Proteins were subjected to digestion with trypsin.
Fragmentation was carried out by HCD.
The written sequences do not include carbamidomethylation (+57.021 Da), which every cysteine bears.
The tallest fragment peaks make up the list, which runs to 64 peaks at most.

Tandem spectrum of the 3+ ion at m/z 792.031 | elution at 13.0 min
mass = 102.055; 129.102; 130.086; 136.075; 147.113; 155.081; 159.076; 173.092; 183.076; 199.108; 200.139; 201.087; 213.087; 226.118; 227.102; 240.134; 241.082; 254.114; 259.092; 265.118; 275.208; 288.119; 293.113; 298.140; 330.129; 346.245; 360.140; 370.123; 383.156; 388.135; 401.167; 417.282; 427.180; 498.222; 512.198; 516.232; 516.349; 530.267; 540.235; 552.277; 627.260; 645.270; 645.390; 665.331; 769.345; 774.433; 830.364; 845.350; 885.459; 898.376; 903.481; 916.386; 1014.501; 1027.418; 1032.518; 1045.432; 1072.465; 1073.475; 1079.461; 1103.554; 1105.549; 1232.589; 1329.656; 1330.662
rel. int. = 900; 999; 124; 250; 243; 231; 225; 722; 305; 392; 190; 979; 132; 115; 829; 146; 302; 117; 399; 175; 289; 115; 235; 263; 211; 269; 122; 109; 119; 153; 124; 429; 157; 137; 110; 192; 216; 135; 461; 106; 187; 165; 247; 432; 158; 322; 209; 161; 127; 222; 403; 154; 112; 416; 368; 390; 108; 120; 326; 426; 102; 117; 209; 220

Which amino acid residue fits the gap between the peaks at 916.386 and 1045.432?
Gap: 129.046 | Match: glutamate (E) | Residue mass: 129.043

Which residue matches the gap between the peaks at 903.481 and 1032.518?
Taking the difference yields 129.037, in agreement with glutamate (E), residue mass 129.043.

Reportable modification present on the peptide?
Nope.

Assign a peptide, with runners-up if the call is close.
EAAEEKEEEPEAEEEEVAAKK - almost certain

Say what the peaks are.
y1+ 147.11, y2+ 275.21, y3+ 346.25, y4+ 417.28, y5+ 516.35, y6+ 645.39, y7+ 774.43, y8+ 903.48, y9+ 1032.52, y10+ 1103.55, y10++ 552.28, y11+ 1232.59, y12+ 1329.66, y12++ 665.33, b2+ 201.09, b4+ 401.17, b8+ 916.39, b9+ 1045.43, y1-H2O+ 129.10, y1-NH3+ 130.09, y8-H2O+ 885.46, y9-H2O+ 1014.50, b2-H2O+ 183.08, b3-H2O+ 254.11, b4-H2O+ 383.16, b5-H2O+ 512.20, b7-H2O+ 769.35, b8-H2O+ 898.38, b9-H2O+ 1027.42, b11-H2O++ 627.26, a1+ 102.06, a2+ 173.09, internal EP-CO 199.11, internal AK 200.14, internal EP 227.10, internal EE-H2O 241.08, internal EE 259.09, internal PEA 298.14, internal AEE 330.13, internal EEE-H2O 370.12, internal EEE 388.14, internal EPEA 427.18, internal EEKE 516.23, y12+ iso1 1330.66

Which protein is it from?
Neurofilament medium polypeptide (NEFM, P07197), residues 490 to 510.

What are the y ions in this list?
y1, y2, y3, y4, y5, y6, y7, y8, y9, y10, y11 and y12.

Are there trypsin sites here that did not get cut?
The missed-cleavage count is 2, with no cut after K6 and K20.

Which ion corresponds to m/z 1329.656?
m/z 1329.656 is labelled y12+, which refers to the last 12 residues (PEAEEEEVAAKK), charge 1+.